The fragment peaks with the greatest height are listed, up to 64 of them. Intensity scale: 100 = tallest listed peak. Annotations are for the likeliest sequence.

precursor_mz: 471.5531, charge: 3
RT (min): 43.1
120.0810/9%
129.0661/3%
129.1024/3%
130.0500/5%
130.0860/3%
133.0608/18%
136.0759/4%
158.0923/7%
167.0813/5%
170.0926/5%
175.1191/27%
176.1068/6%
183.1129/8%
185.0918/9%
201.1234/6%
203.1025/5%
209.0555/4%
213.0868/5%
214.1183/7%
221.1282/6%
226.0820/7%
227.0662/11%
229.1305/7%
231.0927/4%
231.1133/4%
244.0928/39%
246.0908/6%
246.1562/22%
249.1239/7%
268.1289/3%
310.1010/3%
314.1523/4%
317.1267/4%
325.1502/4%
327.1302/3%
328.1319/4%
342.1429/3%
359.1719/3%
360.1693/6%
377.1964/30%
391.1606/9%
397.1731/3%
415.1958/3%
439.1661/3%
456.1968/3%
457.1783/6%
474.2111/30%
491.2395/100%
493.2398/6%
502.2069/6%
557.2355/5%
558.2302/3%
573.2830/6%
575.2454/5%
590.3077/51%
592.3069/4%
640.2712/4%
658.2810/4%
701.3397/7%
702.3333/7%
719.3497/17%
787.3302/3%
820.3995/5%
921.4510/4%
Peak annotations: 491.24 is y4, 590.31 is y5, 244.09 is b2, 377.20 is y3, 474.21 is y4-NH3, 175.12 is y1, 246.16 is y2, 719.35 is y6, 227.07 is b2-NH3, 120.08 is F immonium, 391.16 is b3, 185.09 is internal-TT-H2O, 226.08 is b2-H2O, 249.12 is internal-FT, 701.34 is y6-H2O, 229.13 is y2-NH3, 214.12 is internal-VN, 158.09 is y1-NH3, 221.13 is internal-FT-CO, 246.09 is internal-NM, 573.28 is y5-NH3, 360.17 is y3-NH3, 820.40 is y7, 575.25 is b5-H2O, 203.10 is internal-TT, 231.11 is internal-FT-H2O, 921.45 is y8, 317.13 is internal-NMA
Sequence: DQFTTTEVNMAR
Match confidence: confident, 99%
Mods: none
Elemental formula: C58H93N17O22S
Monoisotopic mass: 1411.6402 Da
Intensity explained: 73%
Cleavages seen: 10 of 11
Organism: Homo sapiens
Measured neutral mass: 1411.637 Da

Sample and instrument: In terms of species, the sample is from Homo sapiens. Digest: trypsin. Peptides were fragmented with HCD.